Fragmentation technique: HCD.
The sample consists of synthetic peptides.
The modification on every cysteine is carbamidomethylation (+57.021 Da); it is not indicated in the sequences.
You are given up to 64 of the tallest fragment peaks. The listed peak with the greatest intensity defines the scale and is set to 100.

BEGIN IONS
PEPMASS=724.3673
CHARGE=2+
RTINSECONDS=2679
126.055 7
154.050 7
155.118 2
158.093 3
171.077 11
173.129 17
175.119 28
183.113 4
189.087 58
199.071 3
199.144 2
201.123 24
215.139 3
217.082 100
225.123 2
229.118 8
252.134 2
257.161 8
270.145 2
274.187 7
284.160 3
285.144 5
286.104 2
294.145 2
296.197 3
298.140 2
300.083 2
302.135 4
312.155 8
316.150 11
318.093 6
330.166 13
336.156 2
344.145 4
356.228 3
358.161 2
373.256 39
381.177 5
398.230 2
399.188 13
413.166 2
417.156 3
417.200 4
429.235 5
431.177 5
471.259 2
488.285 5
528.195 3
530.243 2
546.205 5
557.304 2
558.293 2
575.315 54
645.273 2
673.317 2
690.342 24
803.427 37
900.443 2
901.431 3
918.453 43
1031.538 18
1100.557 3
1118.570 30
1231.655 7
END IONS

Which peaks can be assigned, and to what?
y1+ +R 175.119, y2+ +V 274.187, y3+ +V 373.256, y4+ +D 488.285, y5+ +S 575.315, y6+ +D 690.342, y7+ +L 803.427, y8+ +D 918.453, y9+ +L 1031.538, y10+ +S 1118.570, y11+ +L 1231.655, b2+ +SE 217.082, b3+ +L 330.166, b4+ +S 417.200, y1-NH3+ 158.093, y2-NH3+ 257.161, y3-NH3+ 356.228, y4-NH3+ 471.259, y5-H2O+ 557.304, y5-NH3+ 558.293, y6-NH3+ 673.317, y8-H2O+ 900.443, y8-NH3+ 901.431, y10-H2O+ 1100.557, b2-H2O+ 199.071, b3-H2O+ 312.155, b4-H2O+ 399.188, a2+ 189.087, int. LS-CO 173.129, int. LS-H2O 183.113, int. VV 199.144, int. LS 201.123, int. LD 229.118, int. SLD-H2O 298.140, int. DSD-H2O 300.083, int. SDV 302.135, int. SLD 316.150, int. DSD 318.093, int. DLD 344.145, int. LSLD 429.235, int. DLDS 431.177

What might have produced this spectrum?
1. SELSLDLDSDVVR | 0.99